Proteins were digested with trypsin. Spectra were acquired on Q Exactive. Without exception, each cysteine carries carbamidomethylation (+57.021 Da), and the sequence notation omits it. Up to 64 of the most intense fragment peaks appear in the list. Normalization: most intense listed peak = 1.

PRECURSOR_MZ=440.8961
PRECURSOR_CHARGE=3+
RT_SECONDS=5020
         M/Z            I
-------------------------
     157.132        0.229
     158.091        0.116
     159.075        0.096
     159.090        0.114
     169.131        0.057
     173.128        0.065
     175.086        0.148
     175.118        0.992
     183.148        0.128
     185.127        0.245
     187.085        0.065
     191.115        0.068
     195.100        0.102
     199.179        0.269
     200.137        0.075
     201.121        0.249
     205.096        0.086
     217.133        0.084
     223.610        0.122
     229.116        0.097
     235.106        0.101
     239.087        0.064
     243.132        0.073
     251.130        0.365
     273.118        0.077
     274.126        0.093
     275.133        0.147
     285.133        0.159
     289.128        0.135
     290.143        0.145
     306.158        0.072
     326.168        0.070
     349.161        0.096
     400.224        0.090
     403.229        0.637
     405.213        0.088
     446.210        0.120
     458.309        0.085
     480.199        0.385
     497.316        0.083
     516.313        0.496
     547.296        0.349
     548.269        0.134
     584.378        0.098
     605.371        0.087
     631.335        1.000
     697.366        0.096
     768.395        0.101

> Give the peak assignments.
y1 +R = 175.118 | y2 +D = 290.143 | y3 +L = 403.229 | y4 +L = 516.313 | y5 +D = 631.335 | b4 = 349.161 | b4 2+ = 175.086 | b5 +M = 480.199 | b6 2+ +P = 289.128 | y1-NH3 = 158.091 | y2-NH3 = 273.118 | b3-H2O = 274.126 | internal ID-CO = 201.121 | internal ID = 229.116 | internal PID = 326.168

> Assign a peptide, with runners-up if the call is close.
GPHGMPIDLLDR
Confidence in the match: very strong

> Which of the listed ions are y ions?
y1, y2, y3, y4 and y5.

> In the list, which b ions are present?
b4, b5 and b6.